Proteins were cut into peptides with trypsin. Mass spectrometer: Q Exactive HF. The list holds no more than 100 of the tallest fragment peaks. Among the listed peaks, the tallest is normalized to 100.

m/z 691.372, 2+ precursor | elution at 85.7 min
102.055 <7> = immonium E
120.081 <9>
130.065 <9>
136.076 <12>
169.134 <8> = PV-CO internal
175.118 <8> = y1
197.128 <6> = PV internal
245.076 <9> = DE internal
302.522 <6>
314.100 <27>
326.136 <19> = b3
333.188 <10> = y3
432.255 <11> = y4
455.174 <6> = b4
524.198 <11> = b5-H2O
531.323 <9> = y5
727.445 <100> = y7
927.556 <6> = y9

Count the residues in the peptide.
Residues: 13.

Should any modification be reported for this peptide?
Yes: cyclisation to pyroglutamate on the N-terminus.

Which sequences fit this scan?
[Gln->pyro-Glu]-QVDESLPVVVTGR
Posterior probability: 99%
Other contenders: -

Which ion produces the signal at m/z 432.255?
What appears at m/z 432.255 is y4, namely the last 4 residues (VTGR), charge 1+.

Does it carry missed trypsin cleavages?
Missed cleavages: none.

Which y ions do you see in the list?
y1, y3, y4, y5, y7 and y9.